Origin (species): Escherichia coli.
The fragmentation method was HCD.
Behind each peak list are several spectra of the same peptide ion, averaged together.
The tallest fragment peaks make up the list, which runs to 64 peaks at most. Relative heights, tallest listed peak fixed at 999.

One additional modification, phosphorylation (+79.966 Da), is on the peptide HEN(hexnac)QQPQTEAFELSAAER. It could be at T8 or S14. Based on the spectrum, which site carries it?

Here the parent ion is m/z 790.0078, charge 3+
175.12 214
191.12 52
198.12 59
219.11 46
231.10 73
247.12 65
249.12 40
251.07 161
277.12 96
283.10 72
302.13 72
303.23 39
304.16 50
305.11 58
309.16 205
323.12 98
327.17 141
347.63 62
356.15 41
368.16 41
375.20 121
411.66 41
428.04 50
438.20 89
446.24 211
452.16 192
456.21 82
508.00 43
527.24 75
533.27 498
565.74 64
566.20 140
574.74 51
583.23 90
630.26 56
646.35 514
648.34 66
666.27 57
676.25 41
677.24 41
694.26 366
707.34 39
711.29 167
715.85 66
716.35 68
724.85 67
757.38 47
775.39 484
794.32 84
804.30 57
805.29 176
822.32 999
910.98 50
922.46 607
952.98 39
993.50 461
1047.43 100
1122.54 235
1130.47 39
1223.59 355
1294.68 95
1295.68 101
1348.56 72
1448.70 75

The modification is on T8: HEN(hexnac)QQPQT(ph)EAFELSAAER. Placement on T8 fits y5 at 533.27, y6 at 646.35 and y8 at 922.46; placement on S14 does not.

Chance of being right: 98%
Marked peaks: 175.12 = y1; 191.12 = int(AF-CO); 219.11 = int(AF); 249.12 = int(FE-CO); 277.12 = int(FE); 304.16 = y2; 375.20 = y3; 446.24 = y4; 533.27 = y5; 646.35 = y6; 715.85 = y13-H3PO4++; 716.35 = y13-H3PO4++ iso1; 757.38 = y7-H2O; 775.39 = y7; 922.46 = y8; 993.50 = y9; 1122.54 = y10